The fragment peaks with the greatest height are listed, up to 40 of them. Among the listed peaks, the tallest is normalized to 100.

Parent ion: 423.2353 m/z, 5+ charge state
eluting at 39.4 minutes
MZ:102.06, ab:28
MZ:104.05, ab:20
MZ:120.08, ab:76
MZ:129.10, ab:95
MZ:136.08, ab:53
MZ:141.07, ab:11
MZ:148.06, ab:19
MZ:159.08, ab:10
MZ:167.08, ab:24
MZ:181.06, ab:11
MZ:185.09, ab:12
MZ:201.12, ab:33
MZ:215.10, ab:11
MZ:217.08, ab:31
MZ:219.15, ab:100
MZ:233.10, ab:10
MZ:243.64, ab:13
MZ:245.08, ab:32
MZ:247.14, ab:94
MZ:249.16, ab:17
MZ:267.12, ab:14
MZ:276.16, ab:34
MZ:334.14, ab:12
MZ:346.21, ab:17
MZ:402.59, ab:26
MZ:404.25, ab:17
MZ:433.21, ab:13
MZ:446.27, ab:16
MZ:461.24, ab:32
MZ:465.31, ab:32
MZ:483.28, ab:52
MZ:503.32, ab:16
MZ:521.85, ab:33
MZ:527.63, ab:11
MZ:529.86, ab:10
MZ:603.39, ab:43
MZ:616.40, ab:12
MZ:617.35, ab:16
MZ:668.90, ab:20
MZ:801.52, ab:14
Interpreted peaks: 219.15 a2, 247.14 b2, 120.08 imm F, 136.08 imm Y, 603.39 y10²⁺, 276.16 y2, 521.85 y9²⁺, 465.31 y8²⁺, 461.24 b4, 245.08 int. DE, 217.08 int. DE-CO, 102.06 imm E, 402.59 y10³⁺, 104.05 imm M, 668.90 y11²⁺, 148.06 y1, 346.21 b3, 404.25 y3, 446.27 y11³⁺, 503.32 y4, 801.52 y7, 616.40 y5, 527.63 y13³⁺, 215.10 int. VD
Likeliest peptide: FVVDADEMYLKGKLVKKE
Reliability: 99%
Modified residues: none | Molecular formula: C97H158N22O28S | Calculated monoisotopic mass: 2111.1337 Da | Error: +3.0 ppm | Bond coverage: 14 of 17 | Precursor neutral mass: 2111.140 Da | Order not shown by the fragments: F1-V2, D6-E7, G12-K13

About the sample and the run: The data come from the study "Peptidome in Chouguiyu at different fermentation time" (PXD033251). The sample under study is from Siniperca chuatsi. Recorded for this sample: material: fermented fish (Chouguiyu); treatment: spontaneous fermentation; time: 8 days fermentation; extract: peptide extract (0.01 M HCl, ethanol deproteinised). Protease: none. Acquired on Q Exactive HF with HCD.